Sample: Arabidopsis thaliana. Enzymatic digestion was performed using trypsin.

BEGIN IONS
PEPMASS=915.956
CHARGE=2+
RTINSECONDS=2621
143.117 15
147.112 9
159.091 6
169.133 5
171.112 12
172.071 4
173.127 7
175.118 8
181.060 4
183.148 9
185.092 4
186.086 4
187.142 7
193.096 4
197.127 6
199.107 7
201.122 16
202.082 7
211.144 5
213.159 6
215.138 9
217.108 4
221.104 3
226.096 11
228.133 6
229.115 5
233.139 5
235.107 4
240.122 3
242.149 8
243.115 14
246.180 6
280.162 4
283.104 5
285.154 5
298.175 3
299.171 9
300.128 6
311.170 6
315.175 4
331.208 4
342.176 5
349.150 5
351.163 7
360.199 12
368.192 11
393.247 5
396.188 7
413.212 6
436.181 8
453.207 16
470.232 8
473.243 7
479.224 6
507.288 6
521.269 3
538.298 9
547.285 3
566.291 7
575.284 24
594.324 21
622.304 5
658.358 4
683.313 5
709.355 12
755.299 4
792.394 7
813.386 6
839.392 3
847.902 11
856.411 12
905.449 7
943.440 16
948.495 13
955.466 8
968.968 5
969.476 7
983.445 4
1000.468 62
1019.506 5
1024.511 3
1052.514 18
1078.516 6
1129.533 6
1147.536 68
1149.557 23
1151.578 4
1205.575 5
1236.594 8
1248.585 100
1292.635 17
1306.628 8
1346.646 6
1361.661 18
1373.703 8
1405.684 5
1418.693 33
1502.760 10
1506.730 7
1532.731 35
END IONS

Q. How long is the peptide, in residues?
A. The peptide has 17 residues.

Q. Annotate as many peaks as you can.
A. y1 (147.112), y2 (246.180), y3 (393.247), y4 (507.288), y5 (594.324), y6 (709.355), y7 (856.411), y8 (943.440), y9 (1000.468), y10 (1147.536), y11 (1248.585), y12 (1361.661), y13 (1418.693), y14 (1532.731), b2 (171.112), b3 (299.171), b4 (413.212), b5 (470.232), y7-NH3 (839.392), y9-NH3 (983.445), y10-H2O (1129.533), b4-NH3 (396.188), b5-NH3 (453.207), b6-NH3 (566.291), a2 (143.117), internal NG (172.071), internal LT-CO (187.142), internal LT-H2O (197.127), internal SN (202.082), internal LT (215.138), internal SF (235.107), internal LQ (242.149), internal NGL (285.154), internal QNG (300.128), internal SNF (349.150)

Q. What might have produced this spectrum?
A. {"GLQNGLTFGSFDSNFVK": "firm"}